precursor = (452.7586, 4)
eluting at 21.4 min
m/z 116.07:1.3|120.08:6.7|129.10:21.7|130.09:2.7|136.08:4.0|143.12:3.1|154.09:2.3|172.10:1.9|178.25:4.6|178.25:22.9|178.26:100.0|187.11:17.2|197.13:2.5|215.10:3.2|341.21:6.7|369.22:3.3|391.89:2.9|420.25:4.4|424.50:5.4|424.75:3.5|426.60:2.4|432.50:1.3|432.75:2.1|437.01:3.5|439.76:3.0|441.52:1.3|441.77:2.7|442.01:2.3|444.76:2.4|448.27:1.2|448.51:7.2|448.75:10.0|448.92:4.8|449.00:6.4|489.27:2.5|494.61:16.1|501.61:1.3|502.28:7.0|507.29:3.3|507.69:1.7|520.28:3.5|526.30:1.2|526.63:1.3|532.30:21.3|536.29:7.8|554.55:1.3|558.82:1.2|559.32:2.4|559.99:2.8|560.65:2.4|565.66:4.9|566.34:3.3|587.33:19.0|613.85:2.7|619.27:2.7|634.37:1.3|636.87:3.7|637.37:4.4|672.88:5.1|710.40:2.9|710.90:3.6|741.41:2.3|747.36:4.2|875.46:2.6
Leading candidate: KM(ox)IFVGIKKKEERAD
ID confidence: 0.99
Other candidates: -
Mods: oxidation on M2 | Elemental formula: C80H138N22O23S | Cleavages seen: 8 of 14 | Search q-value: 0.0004
Ions assigned:
m/z 116.07:1.3 = ?|120.08:6.7 = immonium F|129.10:21.7 = ?|130.09:2.7 = ?|136.08:4.0 = ?|143.12:3.1 = ?|154.09:2.3 = ?|172.10:1.9 = ?|178.25:4.6 = ?|178.25:22.9 = ?|178.26:100.0 = ?|187.11:17.2 = ?|197.13:2.5 = ?|215.10:3.2 = ?|341.21:6.7 = ?|369.22:3.3 = ?|391.89:2.9 = y(10)^3|420.25:4.4 = ?|424.50:5.4 = ?|424.75:3.5 = ?|426.60:2.4 = ?|432.50:1.3 = ?|432.75:2.1 = ?|437.01:3.5 = ?|439.76:3.0 = ?|441.52:1.3 = ?|441.77:2.7 = ?|442.01:2.3 = ?|444.76:2.4 = ?|448.27:1.2 = ?|448.51:7.2 = ?|448.75:10.0 = ?|448.92:4.8 = ?|449.00:6.4 = ?|489.27:2.5 = ?|494.61:16.1 = ?|501.61:1.3 = ?|502.28:7.0 = y(8)^2|507.29:3.3 = ?|507.69:1.7 = ?|520.28:3.5 = ?|526.30:1.2 = ?|526.63:1.3 = ?|532.30:21.3 = ?|536.29:7.8 = b(4)|554.55:1.3 = ?|558.82:1.2 = y(9)^2|559.32:2.4 = ?|559.99:2.8 = ?|560.65:2.4 = ?|565.66:4.9 = ?|566.34:3.3 = ?|587.33:19.0 = y(10)^2|613.85:2.7 = ?|619.27:2.7 = y(5)|634.37:1.3 = ?|636.87:3.7 = y(11)^2|637.37:4.4 = y(11)^2 iso1|672.88:5.1 = ?|710.40:2.9 = y(12)^2|710.90:3.6 = y(12)^2 iso1|741.41:2.3 = ?|747.36:4.2 = y(6)|875.46:2.6 = y(7)

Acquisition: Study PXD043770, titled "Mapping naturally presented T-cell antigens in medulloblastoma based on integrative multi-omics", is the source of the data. Species sampled: Homo sapiens. No protease was used to prepare these peptides. Fragmentation by HCD; spectra measured on Orbitrap Fusion Lumos.